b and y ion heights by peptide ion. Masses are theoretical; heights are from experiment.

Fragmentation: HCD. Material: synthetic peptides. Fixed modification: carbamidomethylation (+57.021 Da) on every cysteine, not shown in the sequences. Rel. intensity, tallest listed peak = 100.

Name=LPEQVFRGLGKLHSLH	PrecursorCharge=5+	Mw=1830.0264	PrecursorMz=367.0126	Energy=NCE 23
# Ion m/z	Relative	Ion
156.077	18	y1
178.600	1	y3^2+
211.144	3	b2
247.130	9	y4^2+
264.489	1	y7^3+
269.161	2	y2
303.672	8	y5^2+
321.191	1	y9^3+
340.187	4	b3
356.193	7	y3
367.719	1	y6^2+
373.224	7	y10^3+
396.230	5	y7^2+
409.240	1	b11^3+
422.247	100	y11^3+
452.772	1	y8^2+
455.270	31	y12^3+
464.256	1	b8^2+
468.245	10	b4
481.283	2	y9^2+
492.621	9	b13^3+
493.252	6	y4
497.956	10	y13^3+
521.632	3	b14^3+
540.970	11	y14^3+
549.309	1	b10^2+
559.326	1	b15^3+
559.333	1	y10^2+
567.314	1	b5
606.336	2	y5
613.356	1	b11^2+
632.867	1	y11^2+
669.898	1	b12^2+
682.401	1	y12^2+
734.431	1	y6
738.428	1	b13^2+
791.452	1	y7
870.483	1	b7
END

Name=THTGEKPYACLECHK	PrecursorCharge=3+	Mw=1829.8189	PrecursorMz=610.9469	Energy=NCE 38
# Ion m/z	Relative	Ion
147.113	17	y1
239.114	100	b2
284.172	17	y2
340.162	8	b3
397.183	3	b4
444.202	23	y3
526.226	7	b5
573.245	15	y4
573.256	15	b10^2+
653.308	5	y10^2+
654.321	2	b6
686.329	10	y5
796.863	4	y13^2+
846.360	19	y6
914.437	2	b8
917.397	20	y7
1080.460	11	y8
1177.513	35	y9
END

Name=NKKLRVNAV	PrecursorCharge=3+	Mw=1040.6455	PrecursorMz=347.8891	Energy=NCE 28
# Ion m/z	Relative	Ion
118.086	58	y1
189.123	20	y2
243.145	13	b2
320.716	6	b5^2+
370.250	17	b6^2+
427.272	100	b7^2+
462.791	87	b8^2+
464.309	7	y8^2+
853.537	9	b7
END

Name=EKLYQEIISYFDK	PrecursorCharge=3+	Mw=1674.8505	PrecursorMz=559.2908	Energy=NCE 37
# Ion m/z	Relative	Ion
147.113	22	y1
258.145	8	b2
262.140	59	y2
286.639	1	y4^2+
371.229	12	b3
386.697	1	y6^2+
396.200	1	b6^2+
409.208	67	y3
443.239	1	y7^2+
572.271	34	y4
659.304	100	y5
662.351	9	b5
772.388	71	y6
791.393	26	b6
885.472	9	y7
904.477	8	b7
1014.514	4	y8
END

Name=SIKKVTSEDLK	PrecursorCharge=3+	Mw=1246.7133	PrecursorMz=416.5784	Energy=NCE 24
# Ion m/z	Relative	Ion
147.113	8	y1
201.123	8	b2
260.197	55	y2
278.694	2	b5^2+
329.218	1	b3
346.677	2	y6^2+
375.224	1	y3
396.211	1	y7^2+
437.256	1	b8^2+
457.313	4	b4
460.258	2	y8^2+
494.769	100	b9^2+
504.266	2	y4
524.306	35	y9^2+
551.311	3	b10^2+
556.382	3	b5
580.848	2	y10^2+
591.298	8	y5
657.429	1	b6
692.346	5	y6
791.415	3	y7
919.509	2	y8
988.531	1	b9
END